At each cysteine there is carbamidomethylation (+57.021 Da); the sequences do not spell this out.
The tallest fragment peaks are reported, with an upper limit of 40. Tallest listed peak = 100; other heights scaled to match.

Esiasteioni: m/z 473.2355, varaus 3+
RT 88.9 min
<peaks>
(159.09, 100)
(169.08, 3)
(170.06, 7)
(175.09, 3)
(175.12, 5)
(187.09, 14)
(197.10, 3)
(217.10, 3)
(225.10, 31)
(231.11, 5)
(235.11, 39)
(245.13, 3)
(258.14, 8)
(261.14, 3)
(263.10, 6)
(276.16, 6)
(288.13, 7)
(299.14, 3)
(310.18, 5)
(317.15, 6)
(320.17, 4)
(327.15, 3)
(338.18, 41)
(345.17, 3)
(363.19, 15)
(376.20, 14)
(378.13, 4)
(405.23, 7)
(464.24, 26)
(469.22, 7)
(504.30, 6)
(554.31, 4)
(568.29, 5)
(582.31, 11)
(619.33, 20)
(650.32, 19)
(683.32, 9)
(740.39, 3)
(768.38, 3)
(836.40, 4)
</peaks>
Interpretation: SHLPFWWTSEK, probability 99%
PTMs: none
Calculated mass: 1416.6826 Da
Explained intensity: 64%
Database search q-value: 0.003
Cleavage: one end was not made by the enzyme
Identified fragments: immonium W 159.09 | b3 338.18 | b2 225.10 | y4 464.24 | y5 650.32 | y3 363.19 | b5 582.31 | y2-H2O 258.14 | internal WT 288.13 | y5-NH3^2 317.15 | y2 276.16 | a3 310.18 | a5 554.31 | b3-H2O 320.17 | y6 836.40 | b6 768.38 | internal PF 245.13 | a6 740.39 | a2 197.10 | y3-H2O 345.17

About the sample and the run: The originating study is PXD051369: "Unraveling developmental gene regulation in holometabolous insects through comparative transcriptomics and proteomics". Sampled organism(s): Bombyx mori. Recorded for this sample: material: whole animal; time: pupa, day 3 post-pupation; stage: pupa. Digest: trypsin. These are HCD spectra acquired on Orbitrap Exploris 480.